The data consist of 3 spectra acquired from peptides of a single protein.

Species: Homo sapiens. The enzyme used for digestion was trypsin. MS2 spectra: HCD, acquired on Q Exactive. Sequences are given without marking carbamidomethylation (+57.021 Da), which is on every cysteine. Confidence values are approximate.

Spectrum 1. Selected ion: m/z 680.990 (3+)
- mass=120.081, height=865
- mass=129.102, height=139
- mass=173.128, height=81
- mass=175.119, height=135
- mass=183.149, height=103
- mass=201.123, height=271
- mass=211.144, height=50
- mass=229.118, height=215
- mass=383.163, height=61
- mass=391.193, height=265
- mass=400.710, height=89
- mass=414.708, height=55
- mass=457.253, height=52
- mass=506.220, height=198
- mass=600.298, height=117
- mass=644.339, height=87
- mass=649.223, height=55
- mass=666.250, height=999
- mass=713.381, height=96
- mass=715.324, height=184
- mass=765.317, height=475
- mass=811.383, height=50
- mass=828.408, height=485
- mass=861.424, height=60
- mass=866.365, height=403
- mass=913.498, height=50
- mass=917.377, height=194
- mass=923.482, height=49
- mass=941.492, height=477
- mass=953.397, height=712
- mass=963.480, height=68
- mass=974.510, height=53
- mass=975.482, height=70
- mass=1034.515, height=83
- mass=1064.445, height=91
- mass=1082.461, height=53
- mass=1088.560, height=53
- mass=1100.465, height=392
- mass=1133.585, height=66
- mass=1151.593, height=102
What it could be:
1) VEDKQDLLFSTVCDSER, probability 0.99
Explained peaks:
y1: 175.119
y3: 391.193
y4: 506.220
y5: 666.250
y6: 765.317
y6^2+: 383.163
y7: 866.365
y8: 953.397
y9: 1100.465
b2: 229.118
b5: 600.298
b6: 715.324
b7: 828.408
b7^2+: 414.708
b8: 941.492
b9: 1088.560
y5-17: 649.223
y9-18: 1082.461
b7-17: 811.383
b8-18: 923.482
a2: 201.123
a8: 913.498
imm F: 120.081

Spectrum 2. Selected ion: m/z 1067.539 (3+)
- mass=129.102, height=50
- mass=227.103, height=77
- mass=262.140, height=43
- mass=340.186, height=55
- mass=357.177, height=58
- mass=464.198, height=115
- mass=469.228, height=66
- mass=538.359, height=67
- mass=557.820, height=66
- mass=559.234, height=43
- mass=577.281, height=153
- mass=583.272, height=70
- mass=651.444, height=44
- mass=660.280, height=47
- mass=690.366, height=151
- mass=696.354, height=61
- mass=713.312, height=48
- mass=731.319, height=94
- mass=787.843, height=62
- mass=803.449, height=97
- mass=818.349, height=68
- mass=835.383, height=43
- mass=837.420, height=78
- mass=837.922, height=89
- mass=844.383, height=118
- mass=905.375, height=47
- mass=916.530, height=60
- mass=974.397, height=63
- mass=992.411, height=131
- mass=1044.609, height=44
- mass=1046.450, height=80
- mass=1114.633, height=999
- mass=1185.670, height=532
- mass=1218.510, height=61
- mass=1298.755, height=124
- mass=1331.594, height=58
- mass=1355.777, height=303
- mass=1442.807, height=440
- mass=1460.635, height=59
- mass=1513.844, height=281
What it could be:
1) GKDEETASSSPELENLASGLAPTLLLLSDDK, probability 0.99
Explained peaks:
y2: 262.140
y4: 464.198
y5: 577.281
y6: 690.366
y7: 803.449
y8: 916.530
y10: 1114.633
y10^2+: 557.820
y11: 1185.670
y12: 1298.755
y13: 1355.777
y14: 1442.807
y15: 1513.844
b5: 559.234
b6: 660.280
b7: 731.319
b8: 818.349
b9: 905.375
b10: 992.411
b12: 1218.510
b13: 1331.594
b14: 1460.635
b15^2+: 787.843
b16^2+: 844.383
y1-18: 129.102
b7-18: 713.312
b10-18: 974.397
b16-18^2+: 835.383
int PE: 227.103
int PEL: 340.186
int LEN: 357.177
int PELE: 469.228
int PTLLL: 538.359
int PELEN: 583.272
int PTLLLL: 651.444
int PELENL: 696.354

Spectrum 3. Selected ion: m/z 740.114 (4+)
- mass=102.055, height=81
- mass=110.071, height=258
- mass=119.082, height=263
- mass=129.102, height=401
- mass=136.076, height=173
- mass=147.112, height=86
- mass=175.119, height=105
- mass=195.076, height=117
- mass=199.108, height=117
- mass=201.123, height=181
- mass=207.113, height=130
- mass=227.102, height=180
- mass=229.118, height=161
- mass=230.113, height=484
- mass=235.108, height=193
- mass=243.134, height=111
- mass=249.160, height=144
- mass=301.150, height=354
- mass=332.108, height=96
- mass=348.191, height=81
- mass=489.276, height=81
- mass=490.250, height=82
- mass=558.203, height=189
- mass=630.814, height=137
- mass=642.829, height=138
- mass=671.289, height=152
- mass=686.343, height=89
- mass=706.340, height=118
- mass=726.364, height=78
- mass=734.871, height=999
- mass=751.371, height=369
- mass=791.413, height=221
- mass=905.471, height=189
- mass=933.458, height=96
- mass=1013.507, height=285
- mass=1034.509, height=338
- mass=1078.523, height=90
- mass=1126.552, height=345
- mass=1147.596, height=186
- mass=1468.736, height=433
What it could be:
1) TQAYLEPESEDLIPSHLTSEVEKGER, probability 0.99
Explained peaks:
y1: 175.119
y4: 489.276
y8: 933.458
y9: 1034.509
y10: 1147.596
y11^2+: 642.829
y12^2+: 686.343
y13: 1468.736
y13^2+: 734.871
y13^3+: 490.250
y14^2+: 791.413
y16^2+: 905.471
y18^2+: 1013.507
y20^2+: 1126.552
y20^3+: 751.371
b2: 230.113
b3: 301.150
b6: 706.340
y13-17^2+: 726.364
int EP-28: 199.108
int DL-28: 201.123
int AY-28: 207.113
int EP: 227.102
int DL: 229.118
int AY: 235.108
int LE: 243.134
int SED: 332.108
int AYL: 348.191
int PESED: 558.203
int PESEDL: 671.289
imm E: 102.055
imm H: 110.071
imm Y: 136.076

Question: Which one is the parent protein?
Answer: Cardiomyopathy-associated protein 5 (CMYA5, Q8N3K9).